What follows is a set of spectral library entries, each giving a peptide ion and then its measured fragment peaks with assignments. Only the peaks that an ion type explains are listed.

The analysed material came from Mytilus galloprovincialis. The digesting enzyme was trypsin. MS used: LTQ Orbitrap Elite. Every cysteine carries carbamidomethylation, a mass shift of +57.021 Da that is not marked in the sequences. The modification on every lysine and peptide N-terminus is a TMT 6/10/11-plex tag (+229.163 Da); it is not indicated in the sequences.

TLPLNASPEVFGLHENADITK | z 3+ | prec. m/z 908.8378
<pre>
110.071 ... 48 = H immonium
120.081 ... 19 = F immonium
230.170 ... 100 = intact tag
325.186 ... 21 = internal PLN
331.218 ... 26 = b1+
376.275 ... 80 = y1+
444.303 ... 44 = b2+
477.323 ... 17 = y2+
590.406 ... 28 = y3+
654.438 ... 17 = b4+
705.432 ... 21 = y4+
768.479 ... 26 = b5+
776.471 ... 15 = y5+
839.517 ... 30 = b6+
890.511 ... 41 = y6+
926.554 ... 57 = b7+
1019.551 ... 24 = y7+
1152.638 ... 20 = b9+
1156.607 ... 20 = y8+
1326.732 ... 21 = y10+
</pre>
Confidence in the match: 0.99

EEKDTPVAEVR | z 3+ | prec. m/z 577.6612
<pre>
102.054 ... 25 = E immonium
158.092 ... 20 = y1-NH3+
175.119 ... 100 = y1+
230.170 ... 84 = intact tag
274.187 ... 92 = y2+
359.214 ... 15 = b1+
488.257 ... 14 = b2+
670.389 ... 66 = y6+
771.436 ... 76 = y7+
886.460 ... 12 = y8+
</pre>
Confidence in the match: 0.99

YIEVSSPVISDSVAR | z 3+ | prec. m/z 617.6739
<pre>
175.119 ... 29 = y1+
229.129 ... 14 = y2-NH3+
230.170 ... 35 = intact tag
432.257 ... 39 = y4+
506.317 ... 25 = b2+
634.315 ... 49 = y6+
635.359 ... 100 = b3+
747.401 ... 75 = y7+
821.459 ... 24 = b5+
846.460 ... 44 = y8+
890.484 ... 32 = b6-H2O+
908.487 ... 28 = b6+
943.518 ... 27 = y9+
</pre>
Confidence in the match: 0.99